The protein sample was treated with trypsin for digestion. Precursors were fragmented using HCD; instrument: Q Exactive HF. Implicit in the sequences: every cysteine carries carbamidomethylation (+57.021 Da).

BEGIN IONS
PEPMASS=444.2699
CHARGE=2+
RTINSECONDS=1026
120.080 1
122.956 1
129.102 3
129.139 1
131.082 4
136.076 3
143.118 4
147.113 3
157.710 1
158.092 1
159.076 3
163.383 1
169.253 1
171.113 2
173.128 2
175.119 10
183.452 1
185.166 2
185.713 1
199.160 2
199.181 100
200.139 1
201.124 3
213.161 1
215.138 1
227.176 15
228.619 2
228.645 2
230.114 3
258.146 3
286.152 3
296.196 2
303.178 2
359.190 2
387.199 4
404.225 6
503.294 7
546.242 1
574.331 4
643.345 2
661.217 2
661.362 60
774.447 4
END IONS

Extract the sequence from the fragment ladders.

With m/z 444.2699 and charge 2+, the precursor has a neutral mass of 886.525 Da.

y series from the C-terminal end, starting value H2O + H+ (19.018):
y1 175.119: +156.101 = R
y2 303.178: +128.059 = Q
y3 404.225: +101.047 = T
y4 503.294: +99.069 = V
y5 574.331: +71.037 = A
y6 661.362: +87.031 = S
y7 774.447: +113.085 = L/I
What remains between the final y ion and the whole peptide (MH+)? 113.09 = L/I

The assignment is LISAVTQR, and calculation gives its mass as 886.524 Da. Telling L from I takes more than these masses.

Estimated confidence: 0.99
Matched peaks: 175.119 = y1 +R, 303.178 = y2 +Q, 404.225 = y3 +T, 503.294 = y4 +V, 574.331 = y5 +A, 661.362 = y6 +S, 774.447 = y7 +I, 227.176 = b2 +LI, 158.092 = y1-NH3, 286.152 = y2-NH3, 387.199 = y3-NH3, 296.196 = b3-H2O, 199.181 = a2, 131.082 = int SA-CO, 143.118 = int AV-CO, 159.076 = int SA, 171.113 = int AV, 173.128 = int IS-CO, 201.124 = int IS, 230.114 = int TQ, 258.146 = int SAV, 359.190 = int SAVT